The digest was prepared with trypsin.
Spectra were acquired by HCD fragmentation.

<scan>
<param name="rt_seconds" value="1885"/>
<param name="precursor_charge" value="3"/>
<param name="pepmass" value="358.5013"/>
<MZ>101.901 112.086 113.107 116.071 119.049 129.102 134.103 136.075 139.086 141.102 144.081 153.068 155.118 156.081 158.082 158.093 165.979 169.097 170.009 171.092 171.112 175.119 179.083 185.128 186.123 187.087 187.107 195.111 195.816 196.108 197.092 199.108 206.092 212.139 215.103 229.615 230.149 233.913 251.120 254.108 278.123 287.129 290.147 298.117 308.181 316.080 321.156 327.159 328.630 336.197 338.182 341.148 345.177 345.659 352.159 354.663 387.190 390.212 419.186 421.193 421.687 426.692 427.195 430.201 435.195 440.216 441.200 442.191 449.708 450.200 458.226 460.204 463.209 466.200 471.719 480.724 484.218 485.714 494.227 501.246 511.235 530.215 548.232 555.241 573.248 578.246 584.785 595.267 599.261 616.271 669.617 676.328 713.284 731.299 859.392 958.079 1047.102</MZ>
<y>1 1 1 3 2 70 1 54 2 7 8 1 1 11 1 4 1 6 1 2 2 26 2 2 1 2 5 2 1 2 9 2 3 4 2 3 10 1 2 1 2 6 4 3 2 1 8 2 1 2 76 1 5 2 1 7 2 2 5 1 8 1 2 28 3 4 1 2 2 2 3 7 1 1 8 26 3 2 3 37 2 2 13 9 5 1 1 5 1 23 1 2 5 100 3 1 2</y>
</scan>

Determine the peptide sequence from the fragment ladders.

The precursor appears at m/z 358.5013 with charge 3+; its neutral mass is 1072.482 Da.

Series: y; read from: C-terminus; start: water plus a proton (19.018):
y1 175.119: +156.101 = R
y2 338.182: +163.063 = Y
y3 501.246: +163.064 = Y
y4 616.271: +115.025 = D
y5 731.299: +115.028 = D
y6 859.392: +128.093 = K
Whole peptide (MH+) minus the last y ion: 214.10 = possibly D + V (order not shown)

Here is the b series, read from the N-terminus and starting from a proton (1.007):
b2 215.103: +214.096 = possibly D + V (order not shown)
b4 458.226: +243.123 = possibly D + K, or R + S (order not shown)
b5 573.248: +115.022 = D
End of the b ladder to MH+ - H2O: 482.23 = a stretch that the mass alone does not identify

From these steps alone: <gap 214.096>KDDYYR.

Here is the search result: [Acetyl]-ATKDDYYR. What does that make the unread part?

- [Acetyl]-AT: calculated 214.095, observed 214.096
The peptide's calculated mass is 1072.483 Da.

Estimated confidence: confident
Peak assignments: 112.086 imm R-NH3, 136.075 imm Y, 158.093 y1-NH3, 175.119 y1, 187.107 a2, 197.092 b2-H2O, 212.139 internal TK-H2O, 215.103 b2, 229.615 b4++, 230.149 internal TK, 278.123 b5-H2O++, 287.129 b5++, 321.156 y2-NH3, 338.182 y2, 345.177 internal TKD, 421.193 y6-H2O++, 421.687 y6-NH3++, 430.201 y6++, 440.216 b4-H2O, 441.200 b4-NH3, 458.226 b4, 460.204 internal TKDD, 471.719 y7-H2O++, 480.724 y7++, 484.218 y3-NH3, 501.246 y3, 555.241 b5-H2O, 573.248 b5, 616.271 y4, 713.284 y5-H2O, 731.299 y5, 859.392 y6